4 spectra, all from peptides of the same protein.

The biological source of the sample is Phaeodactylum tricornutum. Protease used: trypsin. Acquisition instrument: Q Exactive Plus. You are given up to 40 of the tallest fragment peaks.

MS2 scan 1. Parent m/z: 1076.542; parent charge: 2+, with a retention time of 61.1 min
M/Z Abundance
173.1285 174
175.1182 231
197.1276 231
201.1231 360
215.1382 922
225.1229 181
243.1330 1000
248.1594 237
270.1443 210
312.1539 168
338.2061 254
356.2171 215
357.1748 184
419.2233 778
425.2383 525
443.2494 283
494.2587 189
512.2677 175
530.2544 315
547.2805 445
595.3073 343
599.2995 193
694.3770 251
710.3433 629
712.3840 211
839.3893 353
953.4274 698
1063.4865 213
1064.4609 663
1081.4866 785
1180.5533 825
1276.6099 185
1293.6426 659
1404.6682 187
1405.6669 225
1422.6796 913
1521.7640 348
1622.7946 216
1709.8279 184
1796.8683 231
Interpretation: EILSSTVELVQNEYQGNTK
Match confidence: firm
Ions assigned: 173.1285: internal LS-CO, 201.1231: internal LS, 215.1382: a2, 225.1229: b2-H2O, 243.1330: b2, 248.1594: y2, 338.2061: b3-H2O, 356.2171: b3, 419.2233: y4, 425.2383: b4-H2O, 443.2494: b4, 512.2677: b5-H2O, 530.2544: y5-NH3, 547.2805: y5, 710.3433: y6, 712.3840: b7-H2O, 839.3893: y7, 953.4274: y8, 1064.4609: y9-NH3, 1081.4866: y9, 1180.5533: y10, 1276.6099: y11-NH3, 1293.6426: y11, 1404.6682: y12-H2O, 1405.6669: y12-H2O isotope, 1422.6796: y12, 1622.7946: y14, 1709.8279: y15, 1796.8683: y16

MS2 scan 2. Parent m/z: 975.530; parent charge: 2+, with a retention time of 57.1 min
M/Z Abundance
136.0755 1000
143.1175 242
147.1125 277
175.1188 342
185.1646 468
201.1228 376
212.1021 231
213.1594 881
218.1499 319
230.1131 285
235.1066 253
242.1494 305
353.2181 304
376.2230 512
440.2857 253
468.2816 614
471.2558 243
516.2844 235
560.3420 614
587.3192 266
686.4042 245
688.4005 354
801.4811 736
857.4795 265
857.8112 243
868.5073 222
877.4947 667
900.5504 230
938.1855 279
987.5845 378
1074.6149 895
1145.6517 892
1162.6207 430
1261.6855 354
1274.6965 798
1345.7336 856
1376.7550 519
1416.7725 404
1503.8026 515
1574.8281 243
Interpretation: VLYASAAEASSVLQTQIAK
Match confidence: firm
Ions assigned: 136.0755: imm(Y), 147.1125: y1, 185.1646: a2, 201.1228: y2-NH3, 212.1021: internal QT-H2O, 213.1594: b2, 218.1499: y2, 230.1131: internal QT, 235.1066: internal YA, 242.1494: internal LQ, 376.2230: b3, 471.2558: internal LQTQ, 516.2844: b5-H2O, 560.3420: y5, 587.3192: b6-H2O, 688.4005: y6, 801.4811: y7, 900.5504: y8, 987.5845: y9, 1074.6149: y10, 1145.6517: y11, 1274.6965: y12, 1345.7336: y13, 1416.7725: y14, 1503.8026: y15, 1574.8281: y16

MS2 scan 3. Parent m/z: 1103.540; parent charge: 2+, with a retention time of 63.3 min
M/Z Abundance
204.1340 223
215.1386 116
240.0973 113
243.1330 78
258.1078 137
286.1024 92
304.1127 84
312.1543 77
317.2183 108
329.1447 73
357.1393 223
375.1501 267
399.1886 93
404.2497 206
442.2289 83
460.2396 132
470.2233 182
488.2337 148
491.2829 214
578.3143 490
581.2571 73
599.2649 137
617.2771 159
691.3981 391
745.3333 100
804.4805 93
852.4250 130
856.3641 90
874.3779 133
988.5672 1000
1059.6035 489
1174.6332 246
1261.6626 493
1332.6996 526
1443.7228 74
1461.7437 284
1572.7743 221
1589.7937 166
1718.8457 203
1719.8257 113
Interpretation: ASDTLEQEASDAPSILSSSLGK
Match confidence: firm
Ions assigned: 204.1340: y2, 215.1386: internal TL, 240.0973: internal EQ-H2O, 243.1330: internal LE, 258.1078: internal EQ, 286.1024: internal SDT-H2O, 304.1127: internal SDT, 317.2183: y3, 329.1447: internal QEA, 357.1393: b4-H2O, 375.1501: b4, 404.2497: y4, 460.2396: a5, 470.2233: b5-H2O, 488.2337: b5, 491.2829: y5, 578.3143: y6, 599.2649: b6-H2O, 617.2771: b6, 691.3981: y7, 745.3333: b7, 804.4805: y8, 856.3641: b8-H2O, 874.3779: b8, 988.5672: y10, 1059.6035: y11, 1174.6332: y12, 1261.6626: y13, 1332.6996: y14, 1443.7228: y15-H2O, 1461.7437: y15, 1572.7743: y16-NH3, 1589.7937: y16, 1718.8457: y17

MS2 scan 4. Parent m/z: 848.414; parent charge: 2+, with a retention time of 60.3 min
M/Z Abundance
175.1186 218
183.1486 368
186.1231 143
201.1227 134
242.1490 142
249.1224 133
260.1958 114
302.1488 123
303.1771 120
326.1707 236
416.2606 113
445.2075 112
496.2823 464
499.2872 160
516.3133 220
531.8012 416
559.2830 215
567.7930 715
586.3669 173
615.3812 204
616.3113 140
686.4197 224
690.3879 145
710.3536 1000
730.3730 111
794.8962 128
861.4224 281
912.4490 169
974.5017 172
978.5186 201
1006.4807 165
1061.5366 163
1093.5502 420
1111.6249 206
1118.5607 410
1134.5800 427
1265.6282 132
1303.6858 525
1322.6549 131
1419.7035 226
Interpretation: FEPGFGSLC[Carbamidomethyl]DAVIQR
Match confidence: firm
Ions assigned: 175.1186: y1, 249.1224: a2, 302.1488: internal PGF, 303.1771: y2, 416.2606: y3, 559.2830: internal PGFGSL, 586.3669: y5, 710.3536: y13++, 861.4224: y7, 974.5017: y8, 1061.5366: y9, 1118.5607: y10, 1265.6282: y11, 1322.6549: y12, 1419.7035: y13

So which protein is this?
Uncharacterized protein (PHATRDRAFT_47811, B7G500).

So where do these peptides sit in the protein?
VLYASAAEASSVLQTQIAK (153-171), EILSSTVELVQNEYQGNTK (224-242), FEPGFGSLCDAVIQR (243-257), ASDTLEQEASDAPSILSSSLGK (258-279).

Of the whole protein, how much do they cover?
Of the 460 residues in the protein, the peptides cover 75, or 16%.